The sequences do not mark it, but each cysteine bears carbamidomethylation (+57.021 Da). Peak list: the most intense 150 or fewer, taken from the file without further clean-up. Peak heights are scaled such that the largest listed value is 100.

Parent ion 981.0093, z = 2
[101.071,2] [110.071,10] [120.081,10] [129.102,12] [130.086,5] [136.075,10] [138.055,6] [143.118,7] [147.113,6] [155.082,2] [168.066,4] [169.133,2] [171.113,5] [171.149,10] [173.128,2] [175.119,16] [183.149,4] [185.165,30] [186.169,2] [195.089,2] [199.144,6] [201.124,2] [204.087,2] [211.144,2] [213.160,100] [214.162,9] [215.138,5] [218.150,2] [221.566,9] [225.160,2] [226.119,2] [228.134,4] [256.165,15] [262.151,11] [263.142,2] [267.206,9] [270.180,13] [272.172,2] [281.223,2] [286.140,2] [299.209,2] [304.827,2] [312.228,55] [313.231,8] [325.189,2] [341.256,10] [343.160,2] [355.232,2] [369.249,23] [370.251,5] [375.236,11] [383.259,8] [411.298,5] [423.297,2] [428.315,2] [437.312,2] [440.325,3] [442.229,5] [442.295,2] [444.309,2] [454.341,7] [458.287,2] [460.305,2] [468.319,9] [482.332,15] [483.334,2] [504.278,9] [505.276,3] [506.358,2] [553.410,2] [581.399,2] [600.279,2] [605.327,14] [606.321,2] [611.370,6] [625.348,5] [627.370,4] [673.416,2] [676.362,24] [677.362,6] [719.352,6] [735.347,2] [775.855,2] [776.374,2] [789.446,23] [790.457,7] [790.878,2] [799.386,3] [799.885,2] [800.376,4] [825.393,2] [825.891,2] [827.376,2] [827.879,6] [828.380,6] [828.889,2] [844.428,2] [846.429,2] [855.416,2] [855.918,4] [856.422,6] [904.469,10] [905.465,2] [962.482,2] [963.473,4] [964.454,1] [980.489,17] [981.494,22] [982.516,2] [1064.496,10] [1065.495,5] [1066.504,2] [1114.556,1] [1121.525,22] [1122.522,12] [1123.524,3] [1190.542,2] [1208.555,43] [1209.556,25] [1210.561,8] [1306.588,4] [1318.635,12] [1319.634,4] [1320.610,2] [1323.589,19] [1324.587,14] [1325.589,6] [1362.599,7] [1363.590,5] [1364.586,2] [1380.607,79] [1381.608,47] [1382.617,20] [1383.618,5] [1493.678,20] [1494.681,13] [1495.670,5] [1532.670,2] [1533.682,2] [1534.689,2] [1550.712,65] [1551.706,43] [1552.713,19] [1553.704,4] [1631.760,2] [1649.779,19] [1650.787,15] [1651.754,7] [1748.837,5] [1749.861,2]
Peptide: VLVVGLGN[Deamidated]SGCDIATELSR
Confidence in the match: confident
Modified residues: deamidation on N8; Molecular formula: C82H141N23O30S; Protein match: Flavin-containing monooxygenase 3 (FMO3, P31513); Protein's organism: Homo sapiens; Observed mass: 1960.004 Da; Stretches of unproven order: V1-L2
Annotated peaks:
213.160	b2
1380.607	y13
1550.712	y15
312.228	b3
1381.608	y13 13C
1551.706	y15 13C
1208.555	y11
185.165	a2
1209.556	y11 13C
676.362	y6
369.249	int(LVVG)
789.446	y7
1121.525	y10
1382.617	y13 13C2
1493.678	y14
1323.589	y12
1649.779	y16
1552.713	y15 13C2
175.119	y1
256.165	int(VVG)
1650.787	y16 13C
1324.587	y12 13C
605.327	y5
1494.681	y14 13C
270.180	int(VGL)
1122.522	y10 13C
262.151	y2
375.236	y3
171.149	int(VV-CO)
904.469	y8
1064.496	y9
468.319	b5
214.162	b2 13C
504.278	y4
313.231	b3 13C
1210.561	y11 13C2
143.118	int(GL-CO)
1362.599	y13-H2O
199.144	int(VV)
677.362	y6 13C
1325.589	y12 13C2
171.113	int(GL)
411.298	b4
1383.618	y13 13C3
1065.495	y9 13C
1748.837	y17
370.251	int(LVVG) 13C
1553.704	y15 13C3
228.134	int(GLG)
440.325	a5
1123.524	y10 13C2
1533.682	y15-NH3
286.140	int(LGN[Deamidated])
905.465	y8 13C
775.855	y15++
1190.542	y11-H2O
1534.689	y15-NH3 13C
825.891	y16++ 13C
825.393	y16++
201.124	int(LS)
1066.504	y9 13C2
186.169	a2 13C
173.128	int(LS-CO)
581.399	b6
343.160	int(GLGN[Deamidated])
553.410	a6
1631.760	y16-H2O

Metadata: Sample: Homo sapiens. Conditions of this sample: material: liver tissue; method: LC-MS/MS, Q Exactive HF. Proteins were proteolysed with trypsin. The method of fragmentation was HCD.